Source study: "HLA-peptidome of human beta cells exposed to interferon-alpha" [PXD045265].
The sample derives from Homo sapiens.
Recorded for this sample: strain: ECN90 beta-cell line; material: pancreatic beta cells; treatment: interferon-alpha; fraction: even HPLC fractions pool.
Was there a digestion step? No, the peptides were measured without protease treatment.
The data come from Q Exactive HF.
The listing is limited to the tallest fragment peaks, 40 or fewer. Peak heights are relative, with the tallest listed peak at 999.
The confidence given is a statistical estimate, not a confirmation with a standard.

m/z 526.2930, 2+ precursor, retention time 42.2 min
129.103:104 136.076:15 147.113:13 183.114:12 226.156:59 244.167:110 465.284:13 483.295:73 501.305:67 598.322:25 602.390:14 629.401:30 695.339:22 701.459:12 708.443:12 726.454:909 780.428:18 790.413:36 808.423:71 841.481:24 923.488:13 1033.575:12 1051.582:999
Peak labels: {"147.113": "y1 +K", "244.167": "y2 +P", "501.305": "y5 +GSL", "629.401": "y6 +K", "726.454": "y7 +P", "841.481": "y8 +D", "695.339": "b7", "808.423": "b8 +L", "129.103": "y1-H2O", "226.156": "y2-H2O", "483.295": "y5-H2O", "708.443": "y7-H2O", "790.413": "b8-H2O", "183.114": "a2", "780.428": "a8", "1051.582": "parent"}
What it could be:
  [-17.0265]-QVDPKGSLPK	99%
PTMs: cyclisation to pyroglutamate on the N-terminus; Calculated monoisotopic mass: 1050.5710 Da; Precursor mass error: +0.5 ppm; Share of listed intensity explained: 96%; Backbone bonds with an ion: 7 of 9; Protein's organism: Homo sapiens